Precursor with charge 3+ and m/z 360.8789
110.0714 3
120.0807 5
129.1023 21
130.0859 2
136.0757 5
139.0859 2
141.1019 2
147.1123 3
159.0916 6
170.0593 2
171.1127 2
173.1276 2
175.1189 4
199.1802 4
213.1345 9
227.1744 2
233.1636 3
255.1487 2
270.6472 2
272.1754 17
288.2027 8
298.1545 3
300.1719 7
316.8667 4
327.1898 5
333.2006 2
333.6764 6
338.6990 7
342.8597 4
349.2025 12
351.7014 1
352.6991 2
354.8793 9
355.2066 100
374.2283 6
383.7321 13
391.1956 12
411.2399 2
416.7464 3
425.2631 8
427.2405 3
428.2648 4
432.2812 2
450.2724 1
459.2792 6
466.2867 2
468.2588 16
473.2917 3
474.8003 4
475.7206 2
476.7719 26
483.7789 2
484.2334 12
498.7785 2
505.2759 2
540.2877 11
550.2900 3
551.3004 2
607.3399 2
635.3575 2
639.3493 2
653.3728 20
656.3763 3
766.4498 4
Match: KWIIDHLR (very likely, 90%)
Modifications: none
Molecular formula: C51H81N15O11
Mass error: -8.4 ppm
Observed mass: 1079.615 Da
Ion assignments:
110.0714 3 imm. H
120.0807 5 none
129.1023 21 none
130.0859 2 none
136.0757 5 none
139.0859 2 none
141.1019 2 none
147.1123 3 none
159.0916 6 imm. W
170.0593 2 none
171.1127 2 none
173.1276 2 none
175.1189 4 y1
199.1802 4 internal II-CO
213.1345 9 y3++
227.1744 2 internal II
233.1636 3 none
255.1487 2 none
270.6472 2 y4++
272.1754 17 internal WI-CO
288.2027 8 y2
298.1545 3 b2-NH3
300.1719 7 internal WI
316.8667 4 none
327.1898 5 y5++
333.2006 2 none
333.6764 6 none
338.6990 7 none
342.8597 4 none
349.2025 12 none
351.7014 1 none
352.6991 2 none
354.8793 9 precursor-H2O+++
355.2066 100 precursor-NH3+++
374.2283 6 none
383.7321 13 y6++
391.1956 12 none
411.2399 2 b3-NH3
416.7464 3 none
425.2631 8 y3
427.2405 3 none
428.2648 4 b3
432.2812 2 none
450.2724 1 none
459.2792 6 none
466.2867 2 none
468.2588 16 y7-NH3++
473.2917 3 none
474.8003 4 none
475.7206 2 none
476.7719 26 y7++
483.7789 2 none
484.2334 12 none
498.7785 2 none
505.2759 2 none
540.2877 11 y4
550.2900 3 none
551.3004 2 none
607.3399 2 none
635.3575 2 y5-H2O
639.3493 2 b5-NH3
653.3728 20 y5
656.3763 3 b5
766.4498 4 y6

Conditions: Experimental condition: run type: standard. Method used for fragmentation: HCD. These are synthetic peptides, not a digest.